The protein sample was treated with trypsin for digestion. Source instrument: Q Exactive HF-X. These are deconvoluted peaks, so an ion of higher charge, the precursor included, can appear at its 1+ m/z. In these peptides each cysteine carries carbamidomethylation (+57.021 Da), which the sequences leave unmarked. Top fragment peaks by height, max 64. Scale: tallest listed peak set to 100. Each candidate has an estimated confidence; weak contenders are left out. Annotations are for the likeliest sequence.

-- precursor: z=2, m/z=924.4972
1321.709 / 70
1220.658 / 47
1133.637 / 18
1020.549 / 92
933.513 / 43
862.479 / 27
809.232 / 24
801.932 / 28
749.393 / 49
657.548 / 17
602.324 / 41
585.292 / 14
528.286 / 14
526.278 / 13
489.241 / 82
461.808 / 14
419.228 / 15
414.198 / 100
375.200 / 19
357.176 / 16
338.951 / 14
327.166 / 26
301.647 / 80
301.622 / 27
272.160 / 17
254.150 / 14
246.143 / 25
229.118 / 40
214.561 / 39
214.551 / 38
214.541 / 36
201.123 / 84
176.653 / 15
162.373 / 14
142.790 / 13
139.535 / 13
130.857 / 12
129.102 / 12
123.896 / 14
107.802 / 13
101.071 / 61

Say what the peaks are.
ion	m/z
y3	375.200
y4	489.241
y5	602.324
y6	749.393
y7	862.479
y8	933.513
y9	1020.549
y10	1133.637
y11	1220.658
y12	1321.709
b2	229.118
b3	357.176
b4	414.198
y1-H2O	129.102
y5-NH3	585.292
y15-NH3++	801.932
a2	201.123
internal-GLT-H2O	254.150
internal-GLT	272.160
internal-SALF	419.228
imm(Q)	101.071

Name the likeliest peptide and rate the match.
DLQGLTSLSALFLNNNK (0.99)

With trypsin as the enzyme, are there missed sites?
No missed cleavages.

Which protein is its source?
Asporin (aspn.S, A0A1L8GH88), residues 120 to 136; it is shared, with other genes numbering 2.